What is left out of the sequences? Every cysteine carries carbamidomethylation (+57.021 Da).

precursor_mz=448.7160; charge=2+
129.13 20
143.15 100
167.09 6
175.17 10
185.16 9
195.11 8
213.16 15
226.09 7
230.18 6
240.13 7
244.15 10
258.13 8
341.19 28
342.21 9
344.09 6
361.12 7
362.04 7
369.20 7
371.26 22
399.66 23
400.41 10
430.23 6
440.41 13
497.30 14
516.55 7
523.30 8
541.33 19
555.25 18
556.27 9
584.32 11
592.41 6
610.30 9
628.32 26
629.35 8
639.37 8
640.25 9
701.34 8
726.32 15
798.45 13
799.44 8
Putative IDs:
1. GSLVTPS[Phospho]R (confidence 60%)
2. GSLVT[Phospho]PSR (confidence 40%)
Observed mass: 895.417 Da
Assignments (top candidate): y3-H3PO4 341.19 | y7-H3PO4^2+ 371.26 | y5-H3PO4 541.33 | b6 555.25 | y1 175.17 | y2-H3PO4 244.15 | b3 258.13 | y5 639.37 | y4-NH3 523.30 | b3-H2O 240.13 | a3 230.18 | a5 430.23

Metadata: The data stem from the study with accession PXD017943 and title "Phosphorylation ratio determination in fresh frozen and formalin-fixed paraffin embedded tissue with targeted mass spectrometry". The sample material stems from Homo sapiens. The sample: material: fresh frozen brain tissue; clinical group: normal brain. Recorded on Orbitrap Fusion Lumos. The fragment scans are low resolution (about ±0.5 m/z).